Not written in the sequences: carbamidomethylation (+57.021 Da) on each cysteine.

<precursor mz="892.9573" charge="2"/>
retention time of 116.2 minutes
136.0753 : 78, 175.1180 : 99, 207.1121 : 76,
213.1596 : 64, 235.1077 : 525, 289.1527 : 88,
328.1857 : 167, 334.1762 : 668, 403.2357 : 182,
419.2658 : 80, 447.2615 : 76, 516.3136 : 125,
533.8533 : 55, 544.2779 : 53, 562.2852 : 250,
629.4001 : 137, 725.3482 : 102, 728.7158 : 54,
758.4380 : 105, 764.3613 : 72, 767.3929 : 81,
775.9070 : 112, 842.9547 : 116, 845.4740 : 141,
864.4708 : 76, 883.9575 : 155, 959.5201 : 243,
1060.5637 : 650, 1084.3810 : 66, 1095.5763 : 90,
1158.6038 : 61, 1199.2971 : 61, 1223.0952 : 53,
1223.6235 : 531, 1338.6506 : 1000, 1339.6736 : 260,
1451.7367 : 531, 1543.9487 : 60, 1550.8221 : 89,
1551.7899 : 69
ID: YAVLDYTNSEIIK[Succinyl]R
Confidence: 0.90
Lower-ranked matches: -
PTMs: succinylation on K13
Theoretical neutral mass: 1783.8992 Da
Precursor error: +0.5 ppm
Matched intensity: 84%
Cleavages seen: 12 of 13
Taxon: Saccharomyces cerevisiae
Cleavage: one end was not made by the enzyme
Matched peaks:
y1+: 175.1180
y2+: 403.2357
y3+: 516.3136
y4+: 629.4001
y5+: 758.4380
y6+: 845.4740
y7+: 959.5201
y8+: 1060.5637
y9+: 1223.6235
y10+: 1338.6506
y11+: 1451.7367
y12+: 1550.8221
y12++: 775.9070
b2+: 235.1077
b3+: 334.1762
b4+: 447.2615
b5+: 562.2852
b6+: 725.3482
y12-NH3++: 767.3929
b5-H2O+: 544.2779
a2+: 207.1121
a4+: 419.2658
precursor-H2O++: 883.9575
int. VL: 213.1596
int. VLD: 328.1857
immonium Y: 136.0753

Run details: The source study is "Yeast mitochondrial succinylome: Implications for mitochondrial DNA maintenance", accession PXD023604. The sample was prepared from Saccharomyces cerevisiae. The sample: material: mitochondria (mitoplasts); genotype: wild type; extract: anti-succinyllysine enrichment. Cleaved with trypsin. Measured on LTQ Orbitrap Elite (HCD).